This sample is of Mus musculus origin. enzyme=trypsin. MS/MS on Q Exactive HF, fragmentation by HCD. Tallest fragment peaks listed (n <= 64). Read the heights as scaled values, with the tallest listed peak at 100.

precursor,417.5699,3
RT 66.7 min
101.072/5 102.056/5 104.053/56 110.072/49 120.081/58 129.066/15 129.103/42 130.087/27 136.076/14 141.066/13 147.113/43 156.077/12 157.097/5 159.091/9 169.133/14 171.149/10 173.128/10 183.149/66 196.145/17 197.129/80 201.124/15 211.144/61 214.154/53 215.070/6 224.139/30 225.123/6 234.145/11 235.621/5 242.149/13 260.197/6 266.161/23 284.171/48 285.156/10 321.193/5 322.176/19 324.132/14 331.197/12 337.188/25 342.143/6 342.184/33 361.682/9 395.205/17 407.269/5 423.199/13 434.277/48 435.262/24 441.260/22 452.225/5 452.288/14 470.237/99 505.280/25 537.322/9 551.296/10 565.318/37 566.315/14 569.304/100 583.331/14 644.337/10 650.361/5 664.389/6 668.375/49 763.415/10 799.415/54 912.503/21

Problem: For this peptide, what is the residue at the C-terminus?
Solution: Lysine (K)

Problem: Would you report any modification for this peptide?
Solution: No, none to report.

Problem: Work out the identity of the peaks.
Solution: 101.072 -> a1 | 102.056 -> immonium E | 104.053 -> immonium M | 110.072 -> immonium H | 129.103 -> y1-H2O | 130.087 -> y1-NH3 | 147.113 -> y1 | 157.097 -> VG internal | 183.149 -> LP-CO internal | 211.144 -> LP internal | 214.154 -> a2 | 224.139 -> b2-H2O | 225.123 -> b2-NH3 | 235.621 -> y4++ | 242.149 -> b2 | 266.161 -> y2-H2O | 284.171 -> y2 | 285.156 -> y5++ | 321.193 -> b3-H2O | 322.176 -> b3-NH3 | 324.132 -> GEH internal | 337.188 -> y9+++ | 342.184 -> PLM internal | 395.205 -> y3-H2O | 423.199 -> VGEH internal | 434.277 -> b4-H2O | 435.262 -> b4-NH3 | 452.225 -> y4-H2O | 452.288 -> b4 | 470.237 -> y4 | 505.280 -> y9++ | 551.296 -> y5-H2O | 565.318 -> b5-H2O | 569.304 -> y5 | 583.331 -> b5 | 650.361 -> y6-H2O | 664.389 -> b6-H2O | 668.375 -> y6 | 799.415 -> y7 | 912.503 -> y8

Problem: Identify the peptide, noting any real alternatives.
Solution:
#1 QLPLMVVGEHK	99%